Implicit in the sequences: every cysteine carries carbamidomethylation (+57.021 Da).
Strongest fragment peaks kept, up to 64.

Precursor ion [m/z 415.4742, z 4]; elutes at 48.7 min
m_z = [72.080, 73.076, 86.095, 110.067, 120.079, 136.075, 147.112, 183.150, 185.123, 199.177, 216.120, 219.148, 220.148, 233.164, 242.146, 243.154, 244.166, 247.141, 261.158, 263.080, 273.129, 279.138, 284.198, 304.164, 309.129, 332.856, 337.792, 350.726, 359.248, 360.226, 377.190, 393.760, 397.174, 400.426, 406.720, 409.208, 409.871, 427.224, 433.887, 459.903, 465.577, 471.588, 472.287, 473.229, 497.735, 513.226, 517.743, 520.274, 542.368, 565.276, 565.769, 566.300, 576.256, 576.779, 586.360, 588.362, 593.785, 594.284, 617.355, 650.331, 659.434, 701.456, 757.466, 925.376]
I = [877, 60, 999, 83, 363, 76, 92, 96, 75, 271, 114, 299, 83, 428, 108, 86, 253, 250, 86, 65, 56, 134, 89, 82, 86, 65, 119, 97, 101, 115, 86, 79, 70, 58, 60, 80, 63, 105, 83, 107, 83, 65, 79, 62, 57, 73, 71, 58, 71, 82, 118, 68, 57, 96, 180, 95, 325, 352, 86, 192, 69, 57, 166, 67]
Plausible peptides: {"VFLLGPSHHYYTPK": "98%"}
Modified residues: none | Calculated mass: 1657.8617 Da | Mass error: +3.6 ppm | Intensity explained: 57% | Measured neutral mass: 1657.868 Da | Residues whose order the peaks leave open: V1-F2, P6-S7, H8-T12
What each peak is: {"86.10": "immonium L/I", "72.08": "immonium V", "233.16": "int FL-28", "120.08": "immonium F", "594.28": "y10^2+ M+1", "593.79": "y10^2+", "219.15": "a2", "244.17": "y2", "247.14": "b2", "650.33": "y11^2+", "360.23": "b3", "147.11": "y1", "284.20": "int LLG", "261.16": "int FL", "377.19": "y9^3+", "433.89": "y11^3+", "565.28": "y9^2+", "136.08": "immonium Y", "471.59": "y12^3+", "473.23": "y7^2+"}

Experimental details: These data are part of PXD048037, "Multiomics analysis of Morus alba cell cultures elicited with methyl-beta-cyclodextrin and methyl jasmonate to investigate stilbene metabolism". Species of origin: Morus alba. Lyophilized cells washed, phenol protein extraction, methanol/ammonium acetate precipitation, trypsin digestion, C18 cleanup; Agilent 1290 UHPLC with AdvanceBio Peptide mapping column, 3-40% ACN gradient, 6550 iFunnel Q-TOF, Auto MS/MS top 20, label-free. Enzyme: trypsin. Acquisition: CID on 6550 iFunnel Q-TOF LC/MS.